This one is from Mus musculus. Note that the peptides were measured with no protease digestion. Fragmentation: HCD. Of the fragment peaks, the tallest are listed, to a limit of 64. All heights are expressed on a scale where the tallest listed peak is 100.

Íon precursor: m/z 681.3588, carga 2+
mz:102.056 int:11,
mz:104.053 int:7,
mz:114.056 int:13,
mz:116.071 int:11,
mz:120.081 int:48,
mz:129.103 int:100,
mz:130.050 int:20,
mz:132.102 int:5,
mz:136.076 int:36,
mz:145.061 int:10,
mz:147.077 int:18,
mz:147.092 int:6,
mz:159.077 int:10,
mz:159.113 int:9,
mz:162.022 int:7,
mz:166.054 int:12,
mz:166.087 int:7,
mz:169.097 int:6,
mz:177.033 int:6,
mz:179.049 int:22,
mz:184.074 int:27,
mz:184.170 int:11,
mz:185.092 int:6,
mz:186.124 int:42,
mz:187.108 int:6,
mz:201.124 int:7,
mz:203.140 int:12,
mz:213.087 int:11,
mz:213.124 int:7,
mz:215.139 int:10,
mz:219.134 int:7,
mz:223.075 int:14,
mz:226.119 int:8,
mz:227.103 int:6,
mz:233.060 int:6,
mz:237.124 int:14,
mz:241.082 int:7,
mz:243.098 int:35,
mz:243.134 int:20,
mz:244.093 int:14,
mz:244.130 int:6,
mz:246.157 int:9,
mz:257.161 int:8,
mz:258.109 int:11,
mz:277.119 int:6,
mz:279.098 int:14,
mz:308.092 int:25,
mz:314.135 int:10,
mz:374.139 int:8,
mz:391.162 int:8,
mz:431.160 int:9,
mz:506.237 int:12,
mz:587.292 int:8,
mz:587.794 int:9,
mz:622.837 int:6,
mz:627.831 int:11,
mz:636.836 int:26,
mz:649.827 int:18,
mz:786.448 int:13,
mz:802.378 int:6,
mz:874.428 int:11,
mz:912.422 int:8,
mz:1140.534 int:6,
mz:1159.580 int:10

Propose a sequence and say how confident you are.
#1 [+42.0106]-AEMGSKGVTAGKIA (very high, 99%)

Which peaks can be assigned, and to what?
102.056 is imm. E, 104.053 is imm. M, 114.056 is b1+, 203.140 is y2+, 243.098 is b2+, 374.139 is b3+, 431.160 is b4+, 627.831 is b13-H2O++, 636.836 is b13++, 802.378 is b8+, 1159.580 is b12+

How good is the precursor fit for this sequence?
That is an error of +0.7 ppm, since the calculated m/z is 681.3583.

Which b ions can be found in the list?
b1, b2, b3, b4, b8, b12 and b13.

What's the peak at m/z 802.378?
mz=802.378; ion=b8+; description=the first 8 residues (AEMGSKGV), charge 1+

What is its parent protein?
Myc box-dependent-interacting protein 1 (Bin1, O08539), residues 2 to 15.